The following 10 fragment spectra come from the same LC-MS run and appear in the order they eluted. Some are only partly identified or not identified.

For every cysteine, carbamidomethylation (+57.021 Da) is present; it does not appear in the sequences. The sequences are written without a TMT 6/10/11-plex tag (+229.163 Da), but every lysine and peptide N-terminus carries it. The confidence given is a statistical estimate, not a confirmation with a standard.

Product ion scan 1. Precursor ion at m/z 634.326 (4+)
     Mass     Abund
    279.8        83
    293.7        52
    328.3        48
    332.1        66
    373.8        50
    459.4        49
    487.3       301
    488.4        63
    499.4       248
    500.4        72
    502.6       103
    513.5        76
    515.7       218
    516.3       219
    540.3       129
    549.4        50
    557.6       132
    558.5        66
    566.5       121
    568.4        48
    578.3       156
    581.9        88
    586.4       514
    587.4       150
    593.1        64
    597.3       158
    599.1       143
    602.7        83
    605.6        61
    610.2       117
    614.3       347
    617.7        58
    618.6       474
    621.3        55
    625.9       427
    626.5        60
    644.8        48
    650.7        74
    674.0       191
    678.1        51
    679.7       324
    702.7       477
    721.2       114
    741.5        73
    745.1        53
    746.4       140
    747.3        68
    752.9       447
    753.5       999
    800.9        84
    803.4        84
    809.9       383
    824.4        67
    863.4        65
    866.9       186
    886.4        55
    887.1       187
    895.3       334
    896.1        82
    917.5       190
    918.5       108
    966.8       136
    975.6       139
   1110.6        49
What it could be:
  QEVCGNLTLQHHM[+15.9949]LEPVQR	confident
Monoisotopic mass: 2533.2733 Da
Source protein: FYVE, RhoGEF and PH domain-containing protein 3 (FGD3, Q5JSP0)
Species: Homo sapiens
Precursor neutral mass: 2533.275 Da
Identified fragments: 487.3 [b2]; 488.4 [b2 isotope]; 499.4 [y4]; 500.4 [y4 isotope]; 502.6 [y12³⁺]; 513.5 [y8²⁺]; 540.3 [y13³⁺]; 566.5 [b8²⁺]; 568.4 [b3-H2O]; 578.3 [y14³⁺]; 581.9 [y9²⁺]; 586.4 [b3]; 587.4 [b3 isotope]; 597.3 [y15³⁺]; 679.7 [b15³⁺]; 702.7 [y11²⁺]; 741.5 [y6]; 746.4 [b4]; 747.3 [b4 isotope]; 752.9 [y12²⁺]; 803.4 [b5]; 809.9 [y13²⁺]; 866.9 [y14²⁺]; 895.3 [y15²⁺]; 917.5 [b6]; 918.5 [b6 isotope]

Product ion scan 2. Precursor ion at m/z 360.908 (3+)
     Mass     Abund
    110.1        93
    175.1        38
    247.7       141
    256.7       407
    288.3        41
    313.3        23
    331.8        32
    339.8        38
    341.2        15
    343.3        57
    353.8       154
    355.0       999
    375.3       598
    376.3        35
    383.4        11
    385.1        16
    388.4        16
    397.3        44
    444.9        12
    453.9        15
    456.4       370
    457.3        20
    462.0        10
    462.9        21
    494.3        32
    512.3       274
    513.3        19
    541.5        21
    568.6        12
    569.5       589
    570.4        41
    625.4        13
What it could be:
  ILIHSLR	possible
  LLLHSLR	unlikely
  ILLHSLR	unlikely
The I/L forms fit the peaks equally well.
Precursor neutral mass: 1079.702 Da
Identified fragments for the leading candidate: 110.1 [imm(H)]; 175.1 [y1]; 247.7 [y4-H2O²⁺]; 256.7 [y4²⁺]; 288.3 [y2]; 313.3 [y5²⁺]; 343.3 [b1]; 353.8 [b4²⁺]; 355.0 [precursor-H2O³⁺]; 375.3 [y3]; 376.3 [y3 isotope]; 397.3 [b5²⁺]; 456.4 [b2]; 457.3 [b2 isotope]; 494.3 [y4-H2O]; 512.3 [y4]; 513.3 [y4 isotope]; 541.5 [a3]; 569.5 [b3]; 570.4 [b3 isotope]; 625.4 [y5]

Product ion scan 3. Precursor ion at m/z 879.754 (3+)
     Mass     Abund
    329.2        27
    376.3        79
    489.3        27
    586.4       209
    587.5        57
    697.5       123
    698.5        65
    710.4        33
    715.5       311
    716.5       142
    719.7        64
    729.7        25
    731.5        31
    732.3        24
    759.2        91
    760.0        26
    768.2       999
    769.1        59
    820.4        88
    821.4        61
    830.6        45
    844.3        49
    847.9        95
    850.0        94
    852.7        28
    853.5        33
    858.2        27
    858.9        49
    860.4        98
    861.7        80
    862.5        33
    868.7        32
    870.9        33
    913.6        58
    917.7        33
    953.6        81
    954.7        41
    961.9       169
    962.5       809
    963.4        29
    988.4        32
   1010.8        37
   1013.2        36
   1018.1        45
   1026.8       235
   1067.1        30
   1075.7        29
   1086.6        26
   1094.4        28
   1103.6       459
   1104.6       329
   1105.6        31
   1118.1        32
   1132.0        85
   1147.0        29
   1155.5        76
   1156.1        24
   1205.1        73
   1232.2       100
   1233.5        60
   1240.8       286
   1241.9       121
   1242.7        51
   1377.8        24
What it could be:
  VCNQEQDCRDWSDEPLK	confident
Monoisotopic mass: 2636.2365 Da
Source protein: Very low-density lipoprotein receptor (VLDLR, P98155)
Species: Homo sapiens
Precursor neutral mass: 2636.240 Da
Identified fragments: 329.2 [b1]; 376.3 [y1]; 586.4 [y3]; 587.5 [y3 isotope]; 697.5 [y4-H2O]; 710.4 [b9²⁺]; 715.5 [y4]; 716.5 [y4 isotope]; 731.5 [b4]; 768.2 [y10²⁺ or b10²⁺]; 830.6 [y5]; 860.4 [b5]; 961.9 [b13²⁺]; 988.4 [b6]; 1026.8 [b14²⁺]; 1103.6 [b7 or y7]

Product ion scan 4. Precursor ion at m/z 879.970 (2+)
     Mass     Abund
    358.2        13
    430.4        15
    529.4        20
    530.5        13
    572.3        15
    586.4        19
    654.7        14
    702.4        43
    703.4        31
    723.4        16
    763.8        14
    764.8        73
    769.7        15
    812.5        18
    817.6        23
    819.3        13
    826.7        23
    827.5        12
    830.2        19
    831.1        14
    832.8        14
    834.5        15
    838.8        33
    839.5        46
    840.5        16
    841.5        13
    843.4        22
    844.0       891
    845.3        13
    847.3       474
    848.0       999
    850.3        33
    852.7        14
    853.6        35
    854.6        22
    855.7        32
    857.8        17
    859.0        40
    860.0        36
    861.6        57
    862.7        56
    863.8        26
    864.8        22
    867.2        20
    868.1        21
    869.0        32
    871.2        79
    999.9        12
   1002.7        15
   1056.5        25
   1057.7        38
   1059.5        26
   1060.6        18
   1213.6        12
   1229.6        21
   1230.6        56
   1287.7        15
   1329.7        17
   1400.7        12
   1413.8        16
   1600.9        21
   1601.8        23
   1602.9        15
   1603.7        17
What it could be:
  QLEM[+15.9949]ENSPLLSPR	possible
Precursor neutral mass: 1757.925 Da
Identified fragments: 871.2 [precursor-H2O²⁺]; 1059.5 [b7-H2O]

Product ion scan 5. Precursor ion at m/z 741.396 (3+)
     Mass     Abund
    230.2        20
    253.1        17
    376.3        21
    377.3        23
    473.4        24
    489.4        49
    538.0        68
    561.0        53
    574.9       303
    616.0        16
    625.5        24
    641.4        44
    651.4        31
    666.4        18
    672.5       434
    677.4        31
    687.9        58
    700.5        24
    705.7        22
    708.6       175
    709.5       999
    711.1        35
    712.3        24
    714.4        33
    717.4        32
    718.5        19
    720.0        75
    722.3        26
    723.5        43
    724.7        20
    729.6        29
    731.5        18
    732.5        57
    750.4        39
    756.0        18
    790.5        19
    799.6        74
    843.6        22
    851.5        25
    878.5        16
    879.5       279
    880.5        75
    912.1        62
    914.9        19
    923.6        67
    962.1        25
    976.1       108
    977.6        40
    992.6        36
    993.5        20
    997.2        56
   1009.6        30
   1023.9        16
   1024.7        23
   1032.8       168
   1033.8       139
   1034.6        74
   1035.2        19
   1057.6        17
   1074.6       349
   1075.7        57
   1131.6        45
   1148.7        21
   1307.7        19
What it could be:
  FCNVELRPPPASPQQPR	confident
Monoisotopic mass: 2221.1629 Da
Source protein: cGMP-inhibited 3',5'-cyclic phosphodiesterase 3B (PDE3B, Q13370)
Species: Homo sapiens
Precursor neutral mass: 2221.166 Da
Identified fragments: 377.3 [b1]; 489.4 [y9²⁺]; 538.0 [y10²⁺]; 574.9 [b7²⁺]; 625.5 [y5]; 651.4 [b3]; 672.5 [y12²⁺]; 732.5 [b4-H2O]; 750.4 [b4]; 799.6 [b12²⁺]; 843.6 [y15²⁺]; 879.5 [b5]; 912.1 [b14²⁺]; 923.6 [y16²⁺]; 976.1 [b15²⁺]; 977.6 [y9]; 992.6 [b6]; 993.5 [b6 isotope]; 1024.7 [b16²⁺]; 1074.6 [y10]; 1075.7 [y10 isotope]; 1131.6 [b7-NH3]; 1148.7 [b7]

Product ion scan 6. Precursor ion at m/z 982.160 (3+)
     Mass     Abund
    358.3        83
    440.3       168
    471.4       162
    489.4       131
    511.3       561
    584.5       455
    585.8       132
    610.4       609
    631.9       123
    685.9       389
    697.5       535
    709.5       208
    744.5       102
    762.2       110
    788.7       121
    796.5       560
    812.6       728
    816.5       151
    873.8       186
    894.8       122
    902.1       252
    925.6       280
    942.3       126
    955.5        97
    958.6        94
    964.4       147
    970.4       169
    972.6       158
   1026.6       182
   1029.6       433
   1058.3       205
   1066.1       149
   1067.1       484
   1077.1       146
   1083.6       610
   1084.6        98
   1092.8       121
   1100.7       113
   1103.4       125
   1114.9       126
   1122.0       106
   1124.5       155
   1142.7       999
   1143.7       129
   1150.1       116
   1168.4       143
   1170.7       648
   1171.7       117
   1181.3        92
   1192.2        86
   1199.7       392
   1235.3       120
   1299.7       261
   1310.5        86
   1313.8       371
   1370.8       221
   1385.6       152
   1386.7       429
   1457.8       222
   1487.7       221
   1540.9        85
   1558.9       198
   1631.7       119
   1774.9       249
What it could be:
  QLLLDCGLGNGSTSESGTESVVAQHR	confident
Monoisotopic mass: 2943.4559 Da
Source protein: TATA-binding protein-associated factor 172 (BTAF1, O14981)
Species: Homo sapiens
Precursor neutral mass: 2943.458 Da
Identified fragments: 358.3 [b1]; 440.3 [y3]; 471.4 [b2]; 511.3 [y4]; 584.5 [b3]; 585.8 [y11²⁺]; 610.4 [y5]; 685.9 [b11²⁺]; 697.5 [b4]; 709.5 [y6]; 744.5 [y14²⁺]; 796.5 [y7]; 812.6 [b5]; 816.5 [y16²⁺]; 873.8 [y17²⁺]; 902.1 [y18²⁺]; 925.6 [y8]; 955.5 [b6-NH3]; 958.6 [y19²⁺]; 972.6 [b6]; 1026.6 [y9]; 1029.6 [b7]; 1058.3 [y21-H2O²⁺]; 1066.1 [b19-H2O²⁺]; 1067.1 [y21²⁺]; 1083.6 [y10]; 1084.6 [y10 isotope]; 1124.5 [y22²⁺]; 1142.7 [b8]; 1143.7 [b8 isotope]; 1168.4 [b21²⁺]; 1170.7 [y11]; 1171.7 [y11 isotope]; 1181.3 [y23²⁺]; 1199.7 [b9]; 1299.7 [y12]; 1313.8 [b10]; 1370.8 [b11]; 1385.6 [b25²⁺]; 1386.7 [y13]; 1457.8 [b12]; 1487.7 [y14]; 1558.9 [b13]; 1631.7 [y16]; 1774.9 [b15]

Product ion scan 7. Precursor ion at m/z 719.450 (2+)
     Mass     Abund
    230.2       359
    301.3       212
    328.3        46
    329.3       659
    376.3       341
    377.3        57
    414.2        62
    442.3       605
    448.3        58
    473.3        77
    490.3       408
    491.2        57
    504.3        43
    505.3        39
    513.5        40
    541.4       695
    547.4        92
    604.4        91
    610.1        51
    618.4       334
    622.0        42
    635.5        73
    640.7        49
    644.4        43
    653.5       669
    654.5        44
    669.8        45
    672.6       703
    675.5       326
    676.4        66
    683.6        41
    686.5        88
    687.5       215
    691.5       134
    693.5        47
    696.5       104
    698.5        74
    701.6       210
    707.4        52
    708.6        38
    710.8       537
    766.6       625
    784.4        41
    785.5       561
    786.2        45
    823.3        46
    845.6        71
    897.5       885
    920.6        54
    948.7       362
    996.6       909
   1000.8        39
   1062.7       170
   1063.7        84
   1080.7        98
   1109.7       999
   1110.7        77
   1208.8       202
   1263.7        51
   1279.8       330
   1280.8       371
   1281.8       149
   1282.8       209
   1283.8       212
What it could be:
  VIVMLYNK	confident
Monoisotopic mass: 1436.8831 Da
Source protein: Nipped-B-like protein (NIPBL, Q6KC79)
Species: Homo sapiens
Precursor neutral mass: 1436.885 Da
Identified fragments: 301.3 [a1]; 329.3 [b1]; 376.3 [y1]; 377.3 [y1 isotope]; 414.2 [a2]; 442.3 [b2]; 473.3 [y2-NH3]; 490.3 [y2]; 491.2 [y2 isotope]; 513.5 [a3]; 541.4 [b3]; 635.5 [y3-H2O]; 644.4 [a4]; 653.5 [y3]; 672.6 [b4]; 710.8 [precursor-H2O²⁺]; 766.6 [y4]; 785.5 [b5]; 897.5 [y5]; 920.6 [a6]; 948.7 [b6]; 996.6 [y6]; 1062.7 [b7]; 1063.7 [b7 isotope]; 1109.7 [y7]; 1110.7 [y7 isotope]

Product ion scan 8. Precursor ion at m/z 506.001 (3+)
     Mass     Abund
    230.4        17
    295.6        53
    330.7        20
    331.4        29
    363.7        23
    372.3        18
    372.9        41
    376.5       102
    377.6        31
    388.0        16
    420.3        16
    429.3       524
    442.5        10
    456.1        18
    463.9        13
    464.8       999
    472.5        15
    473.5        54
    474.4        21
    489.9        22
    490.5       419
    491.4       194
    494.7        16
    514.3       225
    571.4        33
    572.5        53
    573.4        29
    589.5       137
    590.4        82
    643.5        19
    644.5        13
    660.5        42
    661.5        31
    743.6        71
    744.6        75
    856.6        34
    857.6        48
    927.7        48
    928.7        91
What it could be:
  VLSTLLAVNK	confident
Monoisotopic mass: 1514.9802 Da
Source protein: Rho guanine nucleotide exchange factor 6 (ARHGEF6, Q15052)
Species: Homo sapiens
Precursor neutral mass: 1514.981 Da
Identified fragments: 330.7 [y4²⁺]; 376.5 [y1]; 377.6 [y1 isotope]; 429.3 [b6²⁺]; 464.8 [b7²⁺]; 473.5 [y2-NH3]; 474.4 [y2-NH3 isotope]; 490.5 [y2]; 514.3 [b8²⁺]; 572.5 [y3-NH3]; 589.5 [y3]; 660.5 [y4]; 743.6 [b5]; 856.6 [b6]; 927.7 [b7]

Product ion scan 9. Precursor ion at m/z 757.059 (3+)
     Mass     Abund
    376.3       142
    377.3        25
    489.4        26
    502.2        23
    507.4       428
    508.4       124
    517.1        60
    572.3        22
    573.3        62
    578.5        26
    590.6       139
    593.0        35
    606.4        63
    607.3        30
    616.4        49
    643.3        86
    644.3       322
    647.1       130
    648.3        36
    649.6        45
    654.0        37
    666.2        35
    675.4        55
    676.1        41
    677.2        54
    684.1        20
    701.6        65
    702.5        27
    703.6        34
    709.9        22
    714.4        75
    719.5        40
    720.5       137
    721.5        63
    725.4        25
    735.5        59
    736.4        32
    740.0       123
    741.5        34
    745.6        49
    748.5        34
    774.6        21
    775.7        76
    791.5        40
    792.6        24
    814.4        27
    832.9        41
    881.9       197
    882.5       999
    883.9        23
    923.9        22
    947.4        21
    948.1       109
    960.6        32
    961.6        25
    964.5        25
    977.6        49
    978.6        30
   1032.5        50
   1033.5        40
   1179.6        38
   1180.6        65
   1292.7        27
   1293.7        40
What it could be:
  EGTMSPEAFLGEANVMK	confident
Monoisotopic mass: 2268.1536 Da
Source protein: Tyrosine-protein kinase Blk (BLK, P51451)
Species: Homo sapiens
Precursor neutral mass: 2268.155 Da
Identified fragments: 376.3 [y1]; 377.3 [y1 isotope]; 507.4 [y2]; 508.4 [y2 isotope]; 590.6 [b9²⁺]; 606.4 [y3]; 607.3 [y3 isotope]; 647.1 [b10²⁺]; 675.4 [b11²⁺]; 719.5 [y11²⁺]; 720.5 [y4]; 721.5 [y4 isotope]; 735.5 [b5]; 736.4 [b5 isotope]; 740.0 [b12²⁺]; 791.5 [y5]; 792.6 [y5 isotope]; 814.4 [b6-H2O]; 881.9 [b15²⁺]; 977.6 [y7]; 978.6 [y7 isotope]; 1032.5 [b8]; 1033.5 [b8 isotope]; 1179.6 [b9]; 1292.7 [b10]

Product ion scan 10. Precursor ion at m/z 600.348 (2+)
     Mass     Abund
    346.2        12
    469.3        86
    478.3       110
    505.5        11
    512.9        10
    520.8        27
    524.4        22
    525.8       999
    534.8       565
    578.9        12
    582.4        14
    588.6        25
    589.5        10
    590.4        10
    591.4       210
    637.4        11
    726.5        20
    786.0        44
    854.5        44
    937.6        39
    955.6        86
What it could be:
  GYLYQTLL	probable
Monoisotopic mass: 1198.6801 Da
Source protein: Serine/threonine-protein kinase Kist (UHMK1, Q8TAS1)
Species: Homo sapiens
Precursor neutral mass: 1198.681 Da
Identified fragments: 591.4 [precursor-H2O²⁺]; 726.5 [b4]; 854.5 [b5]; 937.6 [b6-H2O]; 955.6 [b6]

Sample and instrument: Sample source (organism): Homo sapiens. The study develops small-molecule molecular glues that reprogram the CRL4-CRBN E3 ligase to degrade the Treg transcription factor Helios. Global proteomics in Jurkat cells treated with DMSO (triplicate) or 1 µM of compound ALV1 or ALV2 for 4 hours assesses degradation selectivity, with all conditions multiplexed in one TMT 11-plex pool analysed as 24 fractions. Sample conditions: run type: fraction series; strain: Jurkat; material: cells; health: T-cell acute lymphoblastic leukemia cell line; time: 4 hours; tmt channels: vehicle (DMSO) x3, ALV1 1 µM, ALV2 1 µM; fraction: 8. Digestion: trypsin. For these measurements the instrument was Orbitrap Fusion Lumos and fragmentation was done by CID. Expect fragment mass errors of up to 0.5 m/z.